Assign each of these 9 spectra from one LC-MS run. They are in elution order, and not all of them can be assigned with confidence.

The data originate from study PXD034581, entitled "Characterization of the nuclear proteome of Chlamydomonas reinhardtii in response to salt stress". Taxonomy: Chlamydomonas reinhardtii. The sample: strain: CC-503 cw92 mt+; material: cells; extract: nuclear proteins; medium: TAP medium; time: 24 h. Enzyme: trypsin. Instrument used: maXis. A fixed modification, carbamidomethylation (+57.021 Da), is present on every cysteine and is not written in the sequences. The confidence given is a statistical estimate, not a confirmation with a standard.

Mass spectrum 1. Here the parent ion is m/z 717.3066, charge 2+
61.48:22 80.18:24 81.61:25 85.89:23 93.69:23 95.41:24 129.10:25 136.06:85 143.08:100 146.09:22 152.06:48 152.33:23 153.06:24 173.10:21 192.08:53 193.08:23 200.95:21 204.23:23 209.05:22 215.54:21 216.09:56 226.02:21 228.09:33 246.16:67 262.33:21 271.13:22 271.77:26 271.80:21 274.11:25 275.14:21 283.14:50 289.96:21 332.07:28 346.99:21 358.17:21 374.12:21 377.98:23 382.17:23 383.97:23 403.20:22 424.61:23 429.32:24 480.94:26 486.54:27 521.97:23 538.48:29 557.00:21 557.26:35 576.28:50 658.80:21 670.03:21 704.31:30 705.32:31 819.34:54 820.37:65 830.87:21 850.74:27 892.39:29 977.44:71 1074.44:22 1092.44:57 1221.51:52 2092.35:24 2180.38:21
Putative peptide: AAAGADSADEEAEAR - 90%
Elemental formula: C55H88N18O27
Precursor error: -5.6 ppm
Share of listed intensity explained: 19%
Bonds covered: 5 of 14
Annotated peaks:
61.48 22 n/a
80.18 24 n/a
81.61 25 n/a
85.89 23 n/a
93.69 23 n/a
95.41 24 n/a
129.10 25 n/a
136.06 85 n/a
143.08 100 b2
146.09 22 n/a
152.06 48 n/a
152.33 23 n/a
153.06 24 n/a
173.10 21 n/a
192.08 53 n/a
193.08 23 n/a
200.95 21 n/a
204.23 23 n/a
209.05 22 n/a
215.54 21 n/a
216.09 56 n/a
226.02 21 n/a
228.09 33 n/a
246.16 67 y2
262.33 21 n/a
271.13 22 n/a
271.77 26 n/a
271.80 21 n/a
274.11 25 n/a
275.14 21 n/a
283.14 50 n/a
289.96 21 n/a
332.07 28 n/a
346.99 21 n/a
358.17 21 y3-NH3
374.12 21 n/a
377.98 23 n/a
382.17 23 n/a
383.97 23 n/a
403.20 22 n/a
424.61 23 n/a
429.32 24 n/a
480.94 26 n/a
486.54 27 n/a
521.97 23 n/a
538.48 29 n/a
557.00 21 n/a
557.26 35 y5-H2O
576.28 50 n/a
658.80 21 n/a
670.03 21 n/a
704.31 30 y6
705.32 31 n/a
819.34 54 y7
820.37 65 n/a
830.87 21 n/a
850.74 27 n/a
892.39 29 n/a
977.44 71 n/a
1074.44 22 y10-H2O
1092.44 57 y10
1221.51 52 n/a
2092.35 24 n/a
2180.38 21 n/a

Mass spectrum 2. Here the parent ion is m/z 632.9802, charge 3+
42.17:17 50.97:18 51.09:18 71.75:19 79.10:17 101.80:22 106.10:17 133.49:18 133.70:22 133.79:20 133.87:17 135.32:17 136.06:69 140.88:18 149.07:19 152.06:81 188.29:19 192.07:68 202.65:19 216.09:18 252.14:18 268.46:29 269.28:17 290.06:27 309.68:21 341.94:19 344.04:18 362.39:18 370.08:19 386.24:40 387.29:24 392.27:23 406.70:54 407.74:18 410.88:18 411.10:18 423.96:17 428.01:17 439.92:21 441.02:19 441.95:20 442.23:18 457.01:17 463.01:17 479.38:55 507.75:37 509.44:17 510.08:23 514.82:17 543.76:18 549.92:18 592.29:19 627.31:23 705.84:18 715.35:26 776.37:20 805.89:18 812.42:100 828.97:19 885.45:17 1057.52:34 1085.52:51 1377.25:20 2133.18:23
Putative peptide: AKRAEAEEEAPEEAPAAK - 65%; another sequence or form - 35%
Annotated peaks:
42.17 17 n/a
50.97 18 n/a
51.09 18 n/a
71.75 19 n/a
79.10 17 n/a
101.80 22 n/a
106.10 17 n/a
133.49 18 n/a
133.70 22 n/a
133.79 20 n/a
133.87 17 n/a
135.32 17 n/a
136.06 69 n/a
140.88 18 n/a
149.07 19 n/a
152.06 81 n/a
188.29 19 n/a
192.07 68 n/a
202.65 19 n/a
216.09 18 n/a
252.14 18 n/a
268.46 29 n/a
269.28 17 n/a
290.06 27 n/a
309.68 21 n/a
341.94 19 n/a
344.04 18 n/a
362.39 18 n/a
370.08 19 n/a
386.24 40 y4
387.29 24 n/a
392.27 23 n/a
406.70 54 y8++
407.74 18 n/a
410.88 18 n/a
411.10 18 n/a
423.96 17 n/a
428.01 17 n/a
439.92 21 n/a
441.02 19 n/a
441.95 20 n/a
442.23 18 y9++
457.01 17 n/a
463.01 17 n/a
479.38 55 n/a
507.75 37 b9++
509.44 17 n/a
510.08 23 n/a
514.82 17 n/a
543.76 18 n/a
549.92 18 n/a
592.29 19 n/a
627.31 23 precursor-NH3+++
705.84 18 n/a
715.35 26 y7
776.37 20 n/a
805.89 18 n/a
812.42 100 y8
828.97 19 n/a
885.45 17 b8
1057.52 34 n/a
1085.52 51 b10
1377.25 20 n/a
2133.18 23 n/a

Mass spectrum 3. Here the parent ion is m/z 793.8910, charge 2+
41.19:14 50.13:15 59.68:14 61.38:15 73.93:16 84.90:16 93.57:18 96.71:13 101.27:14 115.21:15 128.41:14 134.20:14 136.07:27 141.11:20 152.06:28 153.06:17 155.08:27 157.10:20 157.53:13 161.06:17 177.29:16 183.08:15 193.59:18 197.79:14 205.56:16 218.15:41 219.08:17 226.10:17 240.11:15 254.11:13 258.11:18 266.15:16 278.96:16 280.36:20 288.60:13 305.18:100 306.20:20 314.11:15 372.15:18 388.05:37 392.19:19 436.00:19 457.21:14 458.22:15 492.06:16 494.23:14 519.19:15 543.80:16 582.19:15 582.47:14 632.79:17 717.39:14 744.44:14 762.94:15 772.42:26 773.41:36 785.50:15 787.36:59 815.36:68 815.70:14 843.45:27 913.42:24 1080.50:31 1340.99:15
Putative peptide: (+42.01)-SQAGDRSAPPATTSAK - 30%; another sequence or form - 70%
Annotated peaks:
41.19 14 n/a
50.13 15 n/a
59.68 14 n/a
61.38 15 n/a
73.93 16 n/a
84.90 16 n/a
93.57 18 n/a
96.71 13 n/a
101.27 14 n/a
115.21 15 n/a
128.41 14 n/a
134.20 14 n/a
136.07 27 n/a
141.11 20 n/a
152.06 28 n/a
153.06 17 n/a
155.08 27 n/a
157.10 20 n/a
157.53 13 n/a
161.06 17 n/a
177.29 16 n/a
183.08 15 n/a
193.59 18 n/a
197.79 14 n/a
205.56 16 n/a
218.15 41 y2
219.08 17 n/a
226.10 17 n/a
240.11 15 n/a
254.11 13 n/a
258.11 18 b2
266.15 16 n/a
278.96 16 n/a
280.36 20 n/a
288.60 13 n/a
305.18 100 y3
306.20 20 n/a
314.11 15 n/a
372.15 18 internal QAGD
388.05 37 n/a
392.19 19 n/a
436.00 19 n/a
457.21 14 n/a
458.22 15 internal PATTS
492.06 16 n/a
494.23 14 n/a
519.19 15 n/a
543.80 16 y11++
582.19 15 n/a
582.47 14 n/a
632.79 17 b13-H2O++
717.39 14 n/a
744.44 14 n/a
762.94 15 n/a
772.42 26 y8
773.41 36 n/a
785.50 15 n/a
787.36 59 n/a
815.36 68 b8
815.70 14 n/a
843.45 27 y9
913.42 24 n/a
1080.50 31 b11
1340.99 15 n/a

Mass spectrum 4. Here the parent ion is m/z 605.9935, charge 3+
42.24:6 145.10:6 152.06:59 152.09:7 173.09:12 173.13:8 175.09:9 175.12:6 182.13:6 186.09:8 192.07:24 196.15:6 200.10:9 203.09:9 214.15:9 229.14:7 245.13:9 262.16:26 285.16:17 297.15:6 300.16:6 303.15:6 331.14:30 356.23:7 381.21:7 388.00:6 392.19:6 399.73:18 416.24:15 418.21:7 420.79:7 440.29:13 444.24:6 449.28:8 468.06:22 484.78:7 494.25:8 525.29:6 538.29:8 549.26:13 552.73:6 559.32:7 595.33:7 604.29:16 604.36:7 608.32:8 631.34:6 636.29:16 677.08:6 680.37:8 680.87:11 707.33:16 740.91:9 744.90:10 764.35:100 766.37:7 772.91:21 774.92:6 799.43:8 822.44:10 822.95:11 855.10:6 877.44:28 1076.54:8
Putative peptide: ATVGQVAGGGRTEKPM(+15.99)LK - 60%; another sequence or form - 40%
Annotated peaks:
42.24 6 n/a
145.10 6 a2
152.06 59 n/a
152.09 7 n/a
173.09 12 b2
173.13 8 n/a
175.09 9 n/a
175.12 6 n/a
182.13 6 n/a
186.09 8 n/a
192.07 24 n/a
196.15 6 n/a
200.10 9 n/a
203.09 9 n/a
214.15 9 n/a
229.14 7 n/a
245.13 9 n/a
262.16 26 n/a
285.16 17 n/a
297.15 6 n/a
300.16 6 n/a
303.15 6 n/a
331.14 30 n/a
356.23 7 n/a
381.21 7 y6++
388.00 6 n/a
392.19 6 n/a
399.73 18 n/a
416.24 15 n/a
418.21 7 n/a
420.79 7 n/a
440.29 13 n/a
444.24 6 n/a
449.28 8 n/a
468.06 22 n/a
484.78 7 n/a
494.25 8 n/a
525.29 6 n/a
538.29 8 y9++
549.26 13 n/a
552.73 6 n/a
559.32 7 n/a
595.33 7 y11++
604.29 16 n/a
604.36 7 n/a
608.32 8 n/a
631.34 6 n/a
636.29 16 n/a
677.08 6 n/a
680.37 8 y13++
680.87 11 y13++ isotope
707.33 16 n/a
740.91 9 y15-CH4SO++
744.90 10 n/a
764.35 100 n/a
766.37 7 n/a
772.91 21 y15++
774.92 6 n/a
799.43 8 n/a
822.44 10 y16++
822.95 11 y16++ isotope
855.10 6 n/a
877.44 28 n/a
1076.54 8 n/a

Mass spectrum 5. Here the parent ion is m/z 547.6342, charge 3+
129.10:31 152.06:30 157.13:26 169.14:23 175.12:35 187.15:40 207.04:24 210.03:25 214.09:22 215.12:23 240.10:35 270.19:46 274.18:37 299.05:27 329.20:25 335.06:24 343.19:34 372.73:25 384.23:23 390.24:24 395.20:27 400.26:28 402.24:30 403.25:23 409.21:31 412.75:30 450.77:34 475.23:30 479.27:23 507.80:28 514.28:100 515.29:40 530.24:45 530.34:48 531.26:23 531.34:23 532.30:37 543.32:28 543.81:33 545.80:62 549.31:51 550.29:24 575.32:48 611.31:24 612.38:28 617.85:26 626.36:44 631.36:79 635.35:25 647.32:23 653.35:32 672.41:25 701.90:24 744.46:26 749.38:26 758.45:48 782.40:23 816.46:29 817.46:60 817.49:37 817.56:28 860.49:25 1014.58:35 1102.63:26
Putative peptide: (-17.03)-QQATKLETEVKQVR - 90%
Elemental formula: C70H121N21O24
Precursor error: -5.2 ppm
Share of listed intensity explained: 16%
Bonds covered: 8 of 13
Annotated peaks:
129.10 31 n/a
152.06 30 n/a
157.13 26 n/a
169.14 23 n/a
175.12 35 y1
187.15 40 n/a
207.04 24 n/a
210.03 25 n/a
214.09 22 n/a
215.12 23 n/a
240.10 35 b2
270.19 46 n/a
274.18 37 y2
299.05 27 n/a
329.20 25 n/a
335.06 24 n/a
343.19 34 n/a
372.73 25 n/a
384.23 23 n/a
390.24 24 n/a
395.20 27 n/a
400.26 28 n/a
402.24 30 y3
403.25 23 n/a
409.21 31 n/a
412.75 30 n/a
450.77 34 n/a
475.23 30 n/a
479.27 23 n/a
507.80 28 n/a
514.28 100 n/a
515.29 40 n/a
530.24 45 n/a
530.34 48 y4
531.26 23 n/a
531.34 23 n/a
532.30 37 n/a
543.32 28 n/a
543.81 33 n/a
545.80 62 n/a
549.31 51 n/a
550.29 24 n/a
575.32 48 n/a
611.31 24 n/a
612.38 28 y5-NH3
617.85 26 n/a
626.36 44 n/a
631.36 79 n/a
635.35 25 b6-H2O
647.32 23 n/a
653.35 32 b6
672.41 25 n/a
701.90 24 n/a
744.46 26 n/a
749.38 26 n/a
758.45 48 y6
782.40 23 b7
816.46 29 n/a
817.46 60 n/a
817.49 37 n/a
817.56 28 n/a
860.49 25 n/a
1014.58 35 n/a
1102.63 26 n/a

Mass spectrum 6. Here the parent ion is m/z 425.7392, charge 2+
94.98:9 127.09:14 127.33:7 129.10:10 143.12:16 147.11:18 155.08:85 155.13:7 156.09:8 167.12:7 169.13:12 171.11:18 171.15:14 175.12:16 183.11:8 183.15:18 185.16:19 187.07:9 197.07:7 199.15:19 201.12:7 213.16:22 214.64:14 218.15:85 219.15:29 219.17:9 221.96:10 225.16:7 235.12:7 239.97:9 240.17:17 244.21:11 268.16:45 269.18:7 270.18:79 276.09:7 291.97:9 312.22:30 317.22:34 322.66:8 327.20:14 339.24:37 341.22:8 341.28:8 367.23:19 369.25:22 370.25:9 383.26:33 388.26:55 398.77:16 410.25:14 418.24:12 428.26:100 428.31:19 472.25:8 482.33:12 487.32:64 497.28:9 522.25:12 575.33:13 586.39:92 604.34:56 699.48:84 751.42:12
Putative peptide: VFSVSVGR - 65%; another sequence or form - 35%
Annotated peaks:
94.98 9 n/a
127.09 14 n/a
127.33 7 n/a
129.10 10 n/a
143.12 16 n/a
147.11 18 n/a
155.08 85 n/a
155.13 7 n/a
156.09 8 n/a
167.12 7 n/a
169.13 12 n/a
171.11 18 n/a
171.15 14 n/a
175.12 16 y1
183.11 8 n/a
183.15 18 n/a
185.16 19 n/a
187.07 9 n/a
197.07 7 n/a
199.15 19 n/a
201.12 7 n/a
213.16 22 n/a
214.64 14 n/a
218.15 85 n/a
219.15 29 a2
219.17 9 n/a
221.96 10 n/a
225.16 7 n/a
235.12 7 n/a
239.97 9 n/a
240.17 17 n/a
244.21 11 n/a
268.16 45 n/a
269.18 7 n/a
270.18 79 n/a
276.09 7 n/a
291.97 9 n/a
312.22 30 n/a
317.22 34 n/a
322.66 8 n/a
327.20 14 n/a
339.24 37 n/a
341.22 8 n/a
341.28 8 n/a
367.23 19 n/a
369.25 22 n/a
370.25 9 n/a
383.26 33 n/a
388.26 55 n/a
398.77 16 n/a
410.25 14 n/a
418.24 12 y4
428.26 100 n/a
428.31 19 n/a
472.25 8 n/a
482.33 12 n/a
487.32 64 n/a
497.28 9 n/a
522.25 12 n/a
575.33 13 n/a
586.39 92 n/a
604.34 56 y6
699.48 84 n/a
751.42 12 y7

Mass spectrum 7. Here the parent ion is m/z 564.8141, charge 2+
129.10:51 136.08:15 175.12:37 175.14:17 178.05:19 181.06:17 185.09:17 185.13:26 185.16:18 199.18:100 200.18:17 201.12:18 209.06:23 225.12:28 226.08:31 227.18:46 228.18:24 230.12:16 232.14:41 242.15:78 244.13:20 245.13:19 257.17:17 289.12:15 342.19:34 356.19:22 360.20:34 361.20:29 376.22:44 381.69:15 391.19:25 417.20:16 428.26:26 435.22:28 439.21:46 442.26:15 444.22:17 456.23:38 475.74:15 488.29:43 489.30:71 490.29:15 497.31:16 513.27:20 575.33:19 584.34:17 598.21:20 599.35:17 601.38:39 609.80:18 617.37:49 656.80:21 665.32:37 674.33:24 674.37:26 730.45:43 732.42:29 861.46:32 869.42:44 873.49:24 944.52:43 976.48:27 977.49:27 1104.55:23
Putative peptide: no confident match

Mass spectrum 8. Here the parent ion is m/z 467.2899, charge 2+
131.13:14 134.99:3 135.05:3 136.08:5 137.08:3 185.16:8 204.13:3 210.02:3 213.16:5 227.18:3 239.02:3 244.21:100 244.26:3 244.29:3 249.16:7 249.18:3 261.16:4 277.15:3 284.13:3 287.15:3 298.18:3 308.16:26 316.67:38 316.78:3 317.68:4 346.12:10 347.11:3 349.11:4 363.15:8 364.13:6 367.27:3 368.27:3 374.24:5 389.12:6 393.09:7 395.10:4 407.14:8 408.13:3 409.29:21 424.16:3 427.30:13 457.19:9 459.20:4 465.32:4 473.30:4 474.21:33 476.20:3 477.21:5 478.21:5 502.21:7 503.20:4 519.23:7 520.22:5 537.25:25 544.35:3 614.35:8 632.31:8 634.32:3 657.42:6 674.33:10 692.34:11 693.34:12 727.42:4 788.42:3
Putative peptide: unassigned

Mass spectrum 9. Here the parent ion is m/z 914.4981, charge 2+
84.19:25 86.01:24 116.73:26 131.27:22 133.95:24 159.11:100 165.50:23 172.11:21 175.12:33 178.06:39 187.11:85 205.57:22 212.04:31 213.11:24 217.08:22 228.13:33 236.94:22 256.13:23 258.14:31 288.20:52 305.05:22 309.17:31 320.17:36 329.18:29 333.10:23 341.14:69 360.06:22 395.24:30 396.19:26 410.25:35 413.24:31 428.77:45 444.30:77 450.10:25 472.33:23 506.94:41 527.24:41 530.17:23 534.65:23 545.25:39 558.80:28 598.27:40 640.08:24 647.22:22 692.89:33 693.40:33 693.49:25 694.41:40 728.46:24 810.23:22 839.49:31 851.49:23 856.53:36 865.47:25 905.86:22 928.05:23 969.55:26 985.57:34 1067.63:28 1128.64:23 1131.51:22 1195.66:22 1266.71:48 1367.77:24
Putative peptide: SVAADTAQVEALIDRLR - 99%
Elemental formula: C77H134N24O27
Precursor error: -1.8 ppm
Share of listed intensity explained: 33%
Bonds covered: 10 of 16
Annotated peaks:
84.19 25 n/a
86.01 24 n/a
116.73 26 n/a
131.27 22 n/a
133.95 24 n/a
159.11 100 a2
165.50 23 n/a
172.11 21 n/a
175.12 33 y1
178.06 39 n/a
187.11 85 b2
205.57 22 n/a
212.04 31 n/a
213.11 24 n/a
217.08 22 n/a
228.13 33 n/a
236.94 22 n/a
256.13 23 n/a
258.14 31 b3
288.20 52 y2
305.05 22 n/a
309.17 31 n/a
320.17 36 n/a
329.18 29 b4
333.10 23 n/a
341.14 69 n/a
360.06 22 n/a
395.24 30 n/a
396.19 26 n/a
410.25 35 n/a
413.24 31 n/a
428.77 45 n/a
444.30 77 y3
450.10 25 n/a
472.33 23 n/a
506.94 41 n/a
527.24 41 b6-H2O
530.17 23 n/a
534.65 23 n/a
545.25 39 b6
558.80 28 n/a
598.27 40 n/a
640.08 24 n/a
647.22 22 n/a
692.89 33 y12++
693.40 33 y12++ isotope
693.49 25 n/a
694.41 40 n/a
728.46 24 n/a
810.23 22 n/a
839.49 31 n/a
851.49 23 n/a
856.53 36 y7
865.47 25 n/a
905.86 22 n/a
928.05 23 n/a
969.55 26 n/a
985.57 34 y8
1067.63 28 n/a
1128.64 23 n/a
1131.51 22 n/a
1195.66 22 n/a
1266.71 48 y11-NH3
1367.77 24 n/a